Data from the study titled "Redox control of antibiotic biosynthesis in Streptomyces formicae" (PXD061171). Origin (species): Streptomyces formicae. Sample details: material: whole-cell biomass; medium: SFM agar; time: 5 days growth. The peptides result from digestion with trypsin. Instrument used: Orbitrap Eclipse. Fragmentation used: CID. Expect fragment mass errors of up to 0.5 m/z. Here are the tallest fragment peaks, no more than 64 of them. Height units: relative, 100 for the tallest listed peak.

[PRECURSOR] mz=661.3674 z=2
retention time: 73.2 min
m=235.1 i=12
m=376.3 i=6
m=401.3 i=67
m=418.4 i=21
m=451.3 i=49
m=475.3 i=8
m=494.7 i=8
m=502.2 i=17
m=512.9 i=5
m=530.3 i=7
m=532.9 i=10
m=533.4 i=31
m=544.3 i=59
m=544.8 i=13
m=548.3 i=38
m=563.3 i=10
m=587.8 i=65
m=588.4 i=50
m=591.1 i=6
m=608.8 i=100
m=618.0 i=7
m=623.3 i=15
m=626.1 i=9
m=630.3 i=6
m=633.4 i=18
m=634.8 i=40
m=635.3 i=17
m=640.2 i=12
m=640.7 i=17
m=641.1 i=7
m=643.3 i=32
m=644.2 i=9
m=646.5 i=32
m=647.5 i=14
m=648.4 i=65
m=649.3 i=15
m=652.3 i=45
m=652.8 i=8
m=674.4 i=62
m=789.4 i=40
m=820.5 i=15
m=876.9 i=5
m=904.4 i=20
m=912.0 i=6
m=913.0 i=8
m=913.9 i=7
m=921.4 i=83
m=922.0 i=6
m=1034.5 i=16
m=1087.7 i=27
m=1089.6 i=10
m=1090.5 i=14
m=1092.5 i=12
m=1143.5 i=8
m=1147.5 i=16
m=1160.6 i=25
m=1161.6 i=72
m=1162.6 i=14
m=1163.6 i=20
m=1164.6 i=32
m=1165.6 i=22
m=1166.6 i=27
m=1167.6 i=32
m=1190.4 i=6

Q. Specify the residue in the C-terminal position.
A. The residue is arginine (R).

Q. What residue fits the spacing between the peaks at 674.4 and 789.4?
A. Gap 115.0: aspartate (D), residue mass 115.0.

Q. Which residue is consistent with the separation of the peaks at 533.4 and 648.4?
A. Gap: 115.0 | Match: aspartate (D) | Residue mass: 115.0

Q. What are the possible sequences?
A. (+304.21)-LDDASDLLR
Probability correct: 0.99

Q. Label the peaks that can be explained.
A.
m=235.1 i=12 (n/a)
m=376.3 i=6 (n/a)
m=401.3 i=67 (y3)
m=418.4 i=21 (b1)
m=451.3 i=49 (n/a)
m=475.3 i=8 (n/a)
m=494.7 i=8 (n/a)
m=502.2 i=17 (n/a)
m=512.9 i=5 (n/a)
m=530.3 i=7 (n/a)
m=532.9 i=10 (n/a)
m=533.4 i=31 (b2)
m=544.3 i=59 (n/a)
m=544.8 i=13 (n/a)
m=548.3 i=38 (n/a)
m=563.3 i=10 (n/a)
m=587.8 i=65 (n/a)
m=588.4 i=50 (n/a)
m=591.1 i=6 (n/a)
m=608.8 i=100 (n/a)
m=618.0 i=7 (n/a)
m=623.3 i=15 (n/a)
m=626.1 i=9 (n/a)
m=630.3 i=6 (b3-H2O)
m=633.4 i=18 (n/a)
m=634.8 i=40 (n/a)
m=635.3 i=17 (n/a)
m=640.2 i=12 (n/a)
m=640.7 i=17 (n/a)
m=641.1 i=7 (n/a)
m=643.3 i=32 (n/a)
m=644.2 i=9 (n/a)
m=646.5 i=32 (n/a)
m=647.5 i=14 (n/a)
m=648.4 i=65 (b3)
m=649.3 i=15 (b3 isotope)
m=652.3 i=45 (prec-H2O^2)
m=652.8 i=8 (n/a)
m=674.4 i=62 (y6)
m=789.4 i=40 (y7)
m=820.5 i=15 (n/a)
m=876.9 i=5 (n/a)
m=904.4 i=20 (y8)
m=912.0 i=6 (n/a)
m=913.0 i=8 (n/a)
m=913.9 i=7 (n/a)
m=921.4 i=83 (b6)
m=922.0 i=6 (n/a)
m=1034.5 i=16 (b7)
m=1087.7 i=27 (n/a)
m=1089.6 i=10 (n/a)
m=1090.5 i=14 (n/a)
m=1092.5 i=12 (n/a)
m=1143.5 i=8 (n/a)
m=1147.5 i=16 (b8)
m=1160.6 i=25 (n/a)
m=1161.6 i=72 (n/a)
m=1162.6 i=14 (n/a)
m=1163.6 i=20 (n/a)
m=1164.6 i=32 (n/a)
m=1165.6 i=22 (n/a)
m=1166.6 i=27 (n/a)
m=1167.6 i=32 (n/a)
m=1190.4 i=6 (n/a)